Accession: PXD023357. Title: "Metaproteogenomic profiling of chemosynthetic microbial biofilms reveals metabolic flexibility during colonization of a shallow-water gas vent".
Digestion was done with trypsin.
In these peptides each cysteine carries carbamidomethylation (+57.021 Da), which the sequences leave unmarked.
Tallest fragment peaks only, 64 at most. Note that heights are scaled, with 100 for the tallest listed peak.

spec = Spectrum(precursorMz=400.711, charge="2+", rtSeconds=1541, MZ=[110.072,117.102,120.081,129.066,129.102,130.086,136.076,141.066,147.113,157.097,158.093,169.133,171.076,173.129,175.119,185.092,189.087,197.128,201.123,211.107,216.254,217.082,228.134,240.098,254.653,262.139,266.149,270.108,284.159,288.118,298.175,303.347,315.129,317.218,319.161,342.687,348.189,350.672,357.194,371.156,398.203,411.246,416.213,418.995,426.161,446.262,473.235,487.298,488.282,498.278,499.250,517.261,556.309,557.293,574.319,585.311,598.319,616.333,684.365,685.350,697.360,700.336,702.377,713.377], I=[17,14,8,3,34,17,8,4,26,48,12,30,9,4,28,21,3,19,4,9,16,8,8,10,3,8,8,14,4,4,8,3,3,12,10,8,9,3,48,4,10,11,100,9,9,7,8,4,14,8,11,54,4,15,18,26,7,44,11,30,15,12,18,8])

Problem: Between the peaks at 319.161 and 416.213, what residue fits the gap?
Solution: Gap 97.052: proline (P), residue mass 97.053.

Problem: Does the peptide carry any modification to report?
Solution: No, there is none to report.

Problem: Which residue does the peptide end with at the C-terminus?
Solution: It is lysine (K).

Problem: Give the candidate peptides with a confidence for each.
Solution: SPVTPGDK - 99%

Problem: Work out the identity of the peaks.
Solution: y4 = 416.213 | y5 = 517.261 | a2 = 157.097 | y7^2+ = 357.194 | y6 = 616.333 | y1-H2O = 129.102 | int(PV-CO) = 169.133 | y1 = 147.113 | b2 = 185.092 | int(PV) = 197.128 | y1-NH3 = 130.086 | int(PGD) = 270.108 | y5-H2O = 499.250 | y4-H2O = 398.203 | y3 = 319.161 | y7-H2O^2+ = 348.189 | int(PVT) = 298.175 | y2 = 262.139 | b3-H2O = 266.149 | y7 = 713.377 | y6-H2O = 598.319 | int(VT-CO) = 173.129 | b3 = 284.159 | int(TPGD) = 371.156 | int(VT) = 201.123

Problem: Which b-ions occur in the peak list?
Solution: b2 and b3.

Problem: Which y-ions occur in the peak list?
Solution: y1, y2, y3, y4, y5, y6 and y7.

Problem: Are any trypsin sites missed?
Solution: There are none.

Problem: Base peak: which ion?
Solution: The signal at m/z 416.213 corresponds to y4, namely the last 4 residues (PGDK), charge 1+.